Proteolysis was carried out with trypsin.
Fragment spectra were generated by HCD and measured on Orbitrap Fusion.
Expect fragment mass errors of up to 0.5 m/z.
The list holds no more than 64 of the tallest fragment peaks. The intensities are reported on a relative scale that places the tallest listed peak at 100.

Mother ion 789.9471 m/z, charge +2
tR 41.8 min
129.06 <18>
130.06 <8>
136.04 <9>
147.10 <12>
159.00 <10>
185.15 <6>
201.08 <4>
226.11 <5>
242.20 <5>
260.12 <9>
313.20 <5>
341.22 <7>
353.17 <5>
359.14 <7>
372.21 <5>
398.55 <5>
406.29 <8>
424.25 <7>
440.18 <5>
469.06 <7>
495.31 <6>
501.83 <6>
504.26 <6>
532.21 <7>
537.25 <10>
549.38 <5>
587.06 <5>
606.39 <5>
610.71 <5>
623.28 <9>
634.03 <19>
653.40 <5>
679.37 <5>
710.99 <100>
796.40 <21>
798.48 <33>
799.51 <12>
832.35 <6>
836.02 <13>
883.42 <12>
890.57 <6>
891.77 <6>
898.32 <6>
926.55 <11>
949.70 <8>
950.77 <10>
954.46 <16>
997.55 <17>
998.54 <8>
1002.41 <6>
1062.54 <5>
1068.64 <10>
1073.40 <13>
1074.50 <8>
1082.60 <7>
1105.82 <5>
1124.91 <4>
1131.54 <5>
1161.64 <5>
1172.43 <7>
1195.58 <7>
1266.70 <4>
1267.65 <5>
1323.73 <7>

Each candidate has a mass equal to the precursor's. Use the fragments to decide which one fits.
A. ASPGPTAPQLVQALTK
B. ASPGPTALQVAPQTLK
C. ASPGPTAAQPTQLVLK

Answer: C

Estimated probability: 99%
Fragment matches:
m/z 147.10: y1 +K
m/z 260.12: y2 +L
m/z 359.14: y3 +V
m/z 798.48: y7
m/z 926.55: y8 +Q
m/z 997.55: y9 +A
m/z 1068.64: y10 +A
m/z 1266.70: y12 +PT
m/z 634.03: y12++
m/z 1323.73: y13 +G
m/z 710.99: y14++ +P
m/z 159.00: b2 +AS
m/z 313.20: b4 +PG
m/z 653.40: b8
m/z 129.06: y1-H2O
m/z 242.20: y2-H2O
m/z 341.22: y3-H2O
m/z 799.51: y7 13C
m/z 998.54: y9 13C